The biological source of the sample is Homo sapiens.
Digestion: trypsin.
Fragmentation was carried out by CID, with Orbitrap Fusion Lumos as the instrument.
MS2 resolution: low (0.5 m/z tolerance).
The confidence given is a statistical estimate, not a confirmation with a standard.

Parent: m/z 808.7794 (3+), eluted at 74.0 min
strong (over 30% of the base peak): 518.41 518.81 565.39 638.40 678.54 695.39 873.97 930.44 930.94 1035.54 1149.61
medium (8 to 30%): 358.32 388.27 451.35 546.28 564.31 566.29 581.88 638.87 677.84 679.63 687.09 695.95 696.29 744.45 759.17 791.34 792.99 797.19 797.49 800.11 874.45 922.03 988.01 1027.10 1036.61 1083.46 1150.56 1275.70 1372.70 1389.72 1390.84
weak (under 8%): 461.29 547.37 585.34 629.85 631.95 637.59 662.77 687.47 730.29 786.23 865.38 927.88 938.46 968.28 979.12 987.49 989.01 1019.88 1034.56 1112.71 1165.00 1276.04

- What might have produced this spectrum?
  MQLK(tmtpro)PMEINPEMLNK(tmtpro)
Confidence: 99%

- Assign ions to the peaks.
  - 451.35: y1
- 518.41: y6²⁺
- 565.39: y2
- 566.29: y2 iso1
- 581.88: b7²⁺
- 631.95: y8²⁺
- 638.40: b8²⁺
- 678.54: y3
- 679.63: y3 iso1
- 687.47: y9-H2O²⁺
- 695.39: b9²⁺
- 873.97: b12²⁺
- 930.44: b13²⁺
- 938.46: y5
- 988.01: b14²⁺
- 1035.54: y6
- 1036.61: y6 iso1
- 1083.46: y13²⁺
- 1149.61: y7
- 1150.56: y7 iso1
- 1275.70: b8
- 1372.70: b9-NH3
- 1389.72: b9
- 1390.84: b9 iso1